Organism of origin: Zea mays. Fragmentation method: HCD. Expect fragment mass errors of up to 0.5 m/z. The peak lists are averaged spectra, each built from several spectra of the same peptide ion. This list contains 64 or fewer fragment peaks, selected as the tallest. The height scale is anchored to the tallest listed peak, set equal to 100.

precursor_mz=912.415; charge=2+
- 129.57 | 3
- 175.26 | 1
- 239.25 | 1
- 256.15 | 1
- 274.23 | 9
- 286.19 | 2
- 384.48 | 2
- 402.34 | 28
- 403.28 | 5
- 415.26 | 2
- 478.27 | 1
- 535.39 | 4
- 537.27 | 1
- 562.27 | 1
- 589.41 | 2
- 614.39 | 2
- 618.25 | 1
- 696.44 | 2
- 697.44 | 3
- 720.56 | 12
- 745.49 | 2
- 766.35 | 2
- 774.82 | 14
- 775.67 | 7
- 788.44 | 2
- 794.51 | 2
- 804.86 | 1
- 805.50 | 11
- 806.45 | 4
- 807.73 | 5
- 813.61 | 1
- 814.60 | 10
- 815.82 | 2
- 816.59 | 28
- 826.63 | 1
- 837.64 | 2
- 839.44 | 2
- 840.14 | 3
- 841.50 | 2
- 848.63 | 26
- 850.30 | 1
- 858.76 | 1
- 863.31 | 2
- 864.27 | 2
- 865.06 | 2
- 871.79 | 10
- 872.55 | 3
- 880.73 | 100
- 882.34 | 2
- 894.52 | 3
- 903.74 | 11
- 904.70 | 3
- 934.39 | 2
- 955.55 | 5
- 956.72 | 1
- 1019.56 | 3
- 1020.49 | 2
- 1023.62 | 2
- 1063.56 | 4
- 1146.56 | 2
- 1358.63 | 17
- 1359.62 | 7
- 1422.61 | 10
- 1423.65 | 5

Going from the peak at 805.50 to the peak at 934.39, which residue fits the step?
The two peaks differ by 128.89; this matches glutamate (E), residue mass 129.04.

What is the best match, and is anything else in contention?
REEFQDEEM(+15.99)PDVRK [0.99]

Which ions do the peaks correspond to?
y3 402.34, prec-H2O++ 903.74, b6 805.50, b11 1422.61, y3 iso1 403.28, b11 iso1 1423.65, b8 1063.56, b6 iso1 806.45, y8 1019.56, b7 934.39, y8 iso1 1020.49, y5 614.39